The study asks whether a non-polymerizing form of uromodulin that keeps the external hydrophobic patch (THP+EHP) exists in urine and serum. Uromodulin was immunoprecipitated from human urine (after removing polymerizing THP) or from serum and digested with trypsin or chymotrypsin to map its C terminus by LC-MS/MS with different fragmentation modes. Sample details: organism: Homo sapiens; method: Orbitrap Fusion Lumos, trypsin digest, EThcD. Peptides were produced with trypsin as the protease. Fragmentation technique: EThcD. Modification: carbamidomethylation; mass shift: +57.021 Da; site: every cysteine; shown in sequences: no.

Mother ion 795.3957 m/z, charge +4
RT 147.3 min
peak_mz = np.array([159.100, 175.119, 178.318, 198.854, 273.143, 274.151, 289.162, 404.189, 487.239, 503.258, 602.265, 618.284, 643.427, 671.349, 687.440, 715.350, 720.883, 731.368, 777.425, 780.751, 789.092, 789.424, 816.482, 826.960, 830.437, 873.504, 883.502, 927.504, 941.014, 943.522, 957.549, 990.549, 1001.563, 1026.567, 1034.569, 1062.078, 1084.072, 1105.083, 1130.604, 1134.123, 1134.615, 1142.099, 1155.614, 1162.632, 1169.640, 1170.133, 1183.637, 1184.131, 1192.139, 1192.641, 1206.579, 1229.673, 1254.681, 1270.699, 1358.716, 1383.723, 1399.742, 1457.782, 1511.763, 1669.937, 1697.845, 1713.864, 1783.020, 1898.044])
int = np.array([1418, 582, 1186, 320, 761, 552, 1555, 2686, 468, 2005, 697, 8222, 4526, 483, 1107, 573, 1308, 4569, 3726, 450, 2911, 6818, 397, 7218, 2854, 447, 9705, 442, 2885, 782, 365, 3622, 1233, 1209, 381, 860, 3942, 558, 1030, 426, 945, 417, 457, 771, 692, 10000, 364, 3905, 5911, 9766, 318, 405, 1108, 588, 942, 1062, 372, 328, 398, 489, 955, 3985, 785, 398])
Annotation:
175.119	y1 +R
671.349	y5
159.100	z1 +R
1206.579	c21²⁺
Proposed peptides:
- IELPEYTDEIFHGYLPDAHPGLIYGYR: 0.60
Apparently also in the isolation window: VTDILKEGQEVEVLVLDVDNR [z=3] - y2 289.162, y3 404.189, y4 503.258, y5 618.284, y6 731.368, y7 830.437, y8 943.522, y11 1270.699, y12 1399.742, y15 1713.864